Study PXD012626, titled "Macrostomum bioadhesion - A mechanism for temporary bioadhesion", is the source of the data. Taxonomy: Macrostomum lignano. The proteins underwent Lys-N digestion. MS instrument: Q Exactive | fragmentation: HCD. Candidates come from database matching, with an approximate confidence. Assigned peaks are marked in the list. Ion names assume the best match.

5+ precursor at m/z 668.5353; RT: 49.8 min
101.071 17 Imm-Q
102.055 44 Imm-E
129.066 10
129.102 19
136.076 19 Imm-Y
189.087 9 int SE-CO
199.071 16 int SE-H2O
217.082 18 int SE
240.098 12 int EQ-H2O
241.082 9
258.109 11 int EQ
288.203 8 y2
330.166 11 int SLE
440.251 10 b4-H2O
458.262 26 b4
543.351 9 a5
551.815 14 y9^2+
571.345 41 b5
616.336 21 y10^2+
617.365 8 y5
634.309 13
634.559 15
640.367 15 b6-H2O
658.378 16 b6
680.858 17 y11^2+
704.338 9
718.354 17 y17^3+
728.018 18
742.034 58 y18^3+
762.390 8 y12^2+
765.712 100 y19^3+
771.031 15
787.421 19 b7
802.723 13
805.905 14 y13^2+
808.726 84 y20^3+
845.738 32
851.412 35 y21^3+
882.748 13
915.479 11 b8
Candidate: KSLEISEQEAAQREESYEETIRDLSERL, probability 99%
Modifications: none
Molecular formula: C139H228N40O55
Precursor mass error: +3.8 ppm
Share of listed intensity explained: 81%
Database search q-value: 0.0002